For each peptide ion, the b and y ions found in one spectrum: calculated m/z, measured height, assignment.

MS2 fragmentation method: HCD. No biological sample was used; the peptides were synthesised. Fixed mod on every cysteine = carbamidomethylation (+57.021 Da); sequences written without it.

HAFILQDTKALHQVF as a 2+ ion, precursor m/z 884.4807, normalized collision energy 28
(166.086 11) <y1>
(209.103 74) <b2>
(356.172 32) <b3>
(469.256 32) <b4>
(530.272 16) <y4>
(582.340 16) <b5>
(688.378 21) <b12 2+>
(710.398 11) <b6>
(752.407 100) <b13 2+>
(780.433 11) <y13 2+>
(801.941 100) <b14 2+>
(815.951 11) <y14 2+>
(825.425 16) <b7>
(943.536 11) <y8>
(1058.563 11) <y9>
(1125.605 11) <b10>
(1186.621 11) <y10>
(1238.689 11) <b11>
(1299.706 21) <y11>
(1375.748 11) <b12>
(1412.790 11) <y12>
(1559.858 11) <y13>

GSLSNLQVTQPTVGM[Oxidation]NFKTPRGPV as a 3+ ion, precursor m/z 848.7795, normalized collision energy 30
(215.139 4) <y2>
(345.177 9) <b4>
(459.220 6) <b5>
(525.314 29) <y5>
(572.304 8) <b6>
(610.316 11) <y11 2+>
(626.362 19) <y6>
(659.850 4) <y12 2+>
(754.457 8) <y7>
(758.901 100) <y14 2+>
(799.431 4) <b8>
(822.930 9) <y15 2+>
(873.454 58) <y16 2+>
(901.525 4) <y8>
(922.988 37) <y17 2+>
(987.017 37) <y18 2+>
(1015.568 5) <y9>
(1043.559 16) <y19 2+>
(1100.581 8) <y20 2+>
(1219.625 13) <y11>
(1516.794 16) <y14>

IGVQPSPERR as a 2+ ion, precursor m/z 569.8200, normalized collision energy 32
(171.113 21) <b2>
(175.119 76) <y1>
(270.181 34) <b3>
(322.677 1) <y5 2+>
(331.220 87) <y2>
(371.204 57) <y6 2+>
(398.240 37) <b4>
(435.233 31) <y7 2+>
(484.767 28) <y8 2+>
(495.293 1) <b5>
(513.278 56) <y9 2+>
(557.315 12) <y4>
(582.325 4) <b6>
(644.347 7) <y5>
(741.400 100) <y6>
(808.420 28) <b8>
(869.459 11) <y7>
(964.521 24) <b9>

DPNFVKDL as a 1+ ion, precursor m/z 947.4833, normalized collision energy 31
(213.087 12) <b2>
(327.130 57) <b3>
(375.224 56) <y3>
(474.198 100) <b4>
(474.292 17) <y4>
(573.267 60) <b5>
(621.361 12) <y5>
(701.362 20) <b6>
(816.389 16) <b7>
(832.456 68) <y7>

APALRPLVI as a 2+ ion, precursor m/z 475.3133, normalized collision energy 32
(132.102 28) <y1>
(169.097 28) <b2>
(231.170 10) <y2>
(240.134 6) <b3>
(255.163 1) <b5 2+>
(303.690 2) <b6 2+>
(409.766 3) <b8 2+>
(439.795 38) <y8 2+>
(441.307 5) <y4>
(509.319 8) <b5>
(597.408 12) <y5>
(710.492 32) <y6>
(719.456 31) <b7>
(781.529 100) <y7>
(818.525 19) <b8>
(878.582 20) <y8>

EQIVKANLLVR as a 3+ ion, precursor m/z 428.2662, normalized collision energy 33
(175.119 26) <y1>
(194.139 2) <y3 2+>
(258.108 8) <b2>
(274.187 47) <y2>
(387.271 54) <y3>
(407.269 67) <y7 2+>
(456.803 27) <y8 2+>
(500.355 21) <y4>
(513.345 9) <y9 2+>
(614.398 33) <y5>
(685.436 100) <y6>
(813.531 44) <y7>
(912.599 8) <y8>

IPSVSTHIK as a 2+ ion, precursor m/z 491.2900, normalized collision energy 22
(147.113 2) <y1>
(211.144 7) <b2>
(260.197 1) <y2>
(298.176 1) <b3>
(386.222 3) <y7 2+>
(397.245 1) <b4>
(434.748 100) <y8 2+>
(585.336 3) <y5>
(684.404 1) <y6>
(771.436 10) <y7>
(868.489 5) <y8>

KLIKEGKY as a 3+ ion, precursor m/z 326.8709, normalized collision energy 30
(182.081 42) <y1>
(242.186 27) <b2>
(310.176 23) <y2>
(312.671 19) <y5 2+>
(355.270 19) <b3>
(367.198 54) <y3>
(369.213 27) <y6 2+>
(425.755 23) <y7 2+>
(496.240 46) <y4>
(624.335 100) <y5>
(669.429 12) <b6>
(737.419 27) <y6>

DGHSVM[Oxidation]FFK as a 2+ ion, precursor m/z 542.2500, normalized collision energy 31
(147.113 100) <y1>
(294.181 33) <y2>
(310.115 48) <b3>
(397.147 18) <b4>
(441.250 14) <y3>
(456.226 68) <y7 2+>
(484.737 21) <y8 2+>
(496.215 10) <b5>
(588.285 9) <y4>
(643.250 19) <b6>
(687.353 19) <y5>
(774.385 53) <y6>
(790.319 30) <b7>
(937.387 11) <b8>

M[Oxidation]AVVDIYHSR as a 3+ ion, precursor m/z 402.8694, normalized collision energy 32
(175.119 21) <y1>
(200.109 32) <y3 2+>
(219.080 12) <b2>
(262.151 47) <y2>
(281.640 25) <y4 2+>
(318.148 12) <b3>
(338.182 18) <y5 2+>
(395.696 26) <y6 2+>
(399.210 100) <y3>
(417.217 2) <b4>
(445.230 15) <y7 2+>
(494.764 2) <y8 2+>
(532.244 3) <b5>
(562.273 85) <y4>
(675.357 29) <y5>
(790.384 49) <y6>
(889.453 13) <y7>

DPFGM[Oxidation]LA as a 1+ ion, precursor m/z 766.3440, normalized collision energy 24
(203.139 2) <y2>
(213.087 2) <b2>
(350.174 12) <y3>
(360.155 11) <b3>
(407.196 13) <y4>
(417.177 7) <b4>
(554.264 13) <y5>
(564.212 59) <b5>
(651.317 8) <y6>
(677.296 100) <b6>

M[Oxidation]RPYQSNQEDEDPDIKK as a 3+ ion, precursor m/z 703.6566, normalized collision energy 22
(147.113 10) <y1>
(275.208 15) <y2>
(300.689 36) <y5 2+>
(304.144 15) <b2>
(346.663 11) <b5 2+>
(358.203 3) <y6 2+>
(388.292 13) <y3>
(390.179 5) <b6 2+>
(422.724 8) <y7 2+>
(447.200 8) <b7 2+>
(480.238 10) <y8 2+>
(511.230 34) <b8 2+>
(544.759 8) <y9 2+>
(564.260 8) <b4>
(575.751 31) <b9 2+>
(600.372 80) <y5>
(608.788 10) <y10 2+>
(633.264 16) <b10 2+>
(665.810 11) <y11 2+>
(692.318 48) <b5>
(697.786 11) <b11 2+>
(709.326 15) <y12 2+>
(715.398 15) <y6>
(755.299 100) <b12 2+>
(779.350 13) <b6>
(844.441 10) <y7>
(861.339 15) <b14 2+>
(893.393 15) <b7>
(903.413 8) <y15 2+>
(917.881 10) <b15 2+>
(959.468 30) <y8>
(981.929 5) <b16 2+>
(1021.452 7) <b8>
(1088.511 21) <y9>
(1150.495 7) <b9>
(1216.569 5) <y10>
(1265.521 5) <b10>
(1509.591 10) <b12>

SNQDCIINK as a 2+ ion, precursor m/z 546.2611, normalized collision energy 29
(147.113 27) <y1>
(202.082 54) <b2>
(261.156 100) <y2>
(324.181 1) <y5 2+>
(330.141 11) <b3>
(374.240 60) <y3>
(445.168 11) <b4>
(445.724 17) <y7 2+>
(487.324 21) <y4>
(502.745 7) <y8 2+>
(605.198 4) <b5>
(647.354 42) <y5>
(718.282 6) <b6>
(762.381 68) <y6>
(831.367 2) <b7>
(890.440 54) <y7>
(1004.483 1) <y8>

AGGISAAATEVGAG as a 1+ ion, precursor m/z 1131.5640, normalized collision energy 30
(299.171 56) <b4>
(303.166 20) <y4>
(457.241 58) <b6>
(528.278 100) <b7>
(599.315 90) <b8>
(700.362 46) <b9>
(829.405 62) <b10>
(928.473 41) <b11>
(985.495 30) <b12>